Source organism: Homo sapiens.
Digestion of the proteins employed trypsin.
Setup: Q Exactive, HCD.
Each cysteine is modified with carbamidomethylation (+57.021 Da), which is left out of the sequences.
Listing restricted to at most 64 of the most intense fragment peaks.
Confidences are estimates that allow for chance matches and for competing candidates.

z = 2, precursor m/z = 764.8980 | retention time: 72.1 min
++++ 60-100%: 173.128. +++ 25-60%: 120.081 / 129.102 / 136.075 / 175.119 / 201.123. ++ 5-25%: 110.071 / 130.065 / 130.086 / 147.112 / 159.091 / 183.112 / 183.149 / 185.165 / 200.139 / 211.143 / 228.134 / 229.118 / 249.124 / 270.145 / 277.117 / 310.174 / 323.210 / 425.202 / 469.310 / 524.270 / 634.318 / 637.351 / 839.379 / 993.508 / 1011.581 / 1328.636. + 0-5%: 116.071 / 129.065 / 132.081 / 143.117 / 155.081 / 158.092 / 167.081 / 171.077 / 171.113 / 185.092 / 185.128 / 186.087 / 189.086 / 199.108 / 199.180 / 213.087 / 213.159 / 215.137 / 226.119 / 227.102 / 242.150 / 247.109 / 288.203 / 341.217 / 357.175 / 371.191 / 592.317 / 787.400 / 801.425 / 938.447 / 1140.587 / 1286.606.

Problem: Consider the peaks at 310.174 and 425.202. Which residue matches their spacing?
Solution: The gap is 115.028, which matches aspartate (D), residue mass 115.027.

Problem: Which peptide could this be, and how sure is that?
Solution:
1) TVSTFEVQIVDYK | 99%

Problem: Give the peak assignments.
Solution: imm F at 120.08, y(1)-H2O at 129.10, y(1)-NH3 at 130.09, imm Y at 136.08, y(1) at 147.11, int ST-H2O at 171.08, a(2) at 173.13, b(2)-H2O at 183.11, int IV-CO at 185.17, int ST at 189.09, int VQ-CO at 200.14, b(2) at 201.12, int IV at 213.16, int VQ at 228.13, int EV at 229.12, int QI at 242.15, int TF at 249.12, b(3)-H2O at 270.15, int FE at 277.12, y(2) at 310.17, int VQI at 341.22, int EVQ at 357.18, b(4)-H2O at 371.19, y(3) at 425.20, y(4) at 524.27, y(5) at 637.35, y(9) at 1140.59

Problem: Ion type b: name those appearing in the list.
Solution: b2.